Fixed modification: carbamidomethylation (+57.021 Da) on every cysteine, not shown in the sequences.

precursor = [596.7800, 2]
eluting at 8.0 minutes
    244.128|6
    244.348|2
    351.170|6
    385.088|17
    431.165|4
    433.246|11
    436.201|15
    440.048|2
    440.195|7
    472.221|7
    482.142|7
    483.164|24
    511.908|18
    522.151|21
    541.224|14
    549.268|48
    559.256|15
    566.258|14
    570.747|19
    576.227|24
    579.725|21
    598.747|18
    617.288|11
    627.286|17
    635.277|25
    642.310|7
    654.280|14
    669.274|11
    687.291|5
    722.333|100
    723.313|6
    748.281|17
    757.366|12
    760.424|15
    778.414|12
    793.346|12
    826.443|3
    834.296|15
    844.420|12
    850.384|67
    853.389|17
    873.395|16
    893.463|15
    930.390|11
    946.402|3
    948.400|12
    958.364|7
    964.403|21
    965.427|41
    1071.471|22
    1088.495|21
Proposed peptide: DLNQSQASSDK
Confidence: very likely
Mods: none
Calculated mass: 1191.5368 Da
Precursor mass error: +7.3 ppm
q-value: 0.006
Species: Flavobacterium johnsoniae
Observed mass: 1191.545 Da
Order taken from the database: D1-N3, S5-A7, S8-K11
Assignments:
ion	m/z
y2-H2O	244.128
y4	436.201
b5-NH3	541.224
y6-H2O	617.288
b6-NH3	669.274
y7	722.333
y8	850.384

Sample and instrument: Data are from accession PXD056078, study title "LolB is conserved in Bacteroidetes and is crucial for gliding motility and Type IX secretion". organism=Flavobacterium johnsoniae. Digestion protease: trypsin. These spectra were measured on timsTOF Pro.